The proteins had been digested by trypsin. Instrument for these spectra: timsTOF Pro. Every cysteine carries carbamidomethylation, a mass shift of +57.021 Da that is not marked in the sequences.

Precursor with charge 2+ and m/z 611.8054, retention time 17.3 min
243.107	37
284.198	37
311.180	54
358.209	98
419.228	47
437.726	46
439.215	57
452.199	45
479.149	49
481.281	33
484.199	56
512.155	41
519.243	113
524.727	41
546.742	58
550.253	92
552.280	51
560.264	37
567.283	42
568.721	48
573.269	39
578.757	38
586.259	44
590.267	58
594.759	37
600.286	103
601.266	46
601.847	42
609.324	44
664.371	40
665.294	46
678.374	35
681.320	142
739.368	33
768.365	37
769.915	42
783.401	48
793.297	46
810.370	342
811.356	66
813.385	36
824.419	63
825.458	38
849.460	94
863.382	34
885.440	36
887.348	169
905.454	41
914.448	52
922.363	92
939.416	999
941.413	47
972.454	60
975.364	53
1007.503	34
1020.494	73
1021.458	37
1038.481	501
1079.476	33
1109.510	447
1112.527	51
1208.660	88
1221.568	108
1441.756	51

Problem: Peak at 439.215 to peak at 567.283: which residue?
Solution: The gap amounts to 128.068; the matching residue is glutamine (Q) at residue mass 128.059.

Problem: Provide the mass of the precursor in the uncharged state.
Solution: That works out to 1221.596 Da: (m/z − 1.00728) × 2.

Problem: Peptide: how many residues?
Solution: Peptide length = 10 residues.

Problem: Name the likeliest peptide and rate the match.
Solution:
1) IAVEENQEYK	confident

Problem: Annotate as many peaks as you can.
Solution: b3 = 284.198; y3 = 439.215; y9-NH3++ = 546.742; y4-NH3 = 550.253; y4 = 567.283; y5 = 681.320; y6 = 810.370; y7-NH3 = 922.363; y7 = 939.416; y8-NH3 = 1021.458; y8 = 1038.481; y9 = 1109.510

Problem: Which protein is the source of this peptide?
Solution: LysM domain-containing protein (SAMN05444388_105125, A0A1M5NU33), residues 410 to 419 (other genes whose proteins hold it: 1).

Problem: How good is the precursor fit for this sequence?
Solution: Since the calculated m/z is 611.8011, the error works out to +7.0 ppm.

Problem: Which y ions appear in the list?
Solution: y3, y4, y5, y6, y7, y8 and y9.

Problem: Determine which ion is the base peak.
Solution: m/z 939.416, ion y7, the last 7 residues (EENQEYK), charge 1+.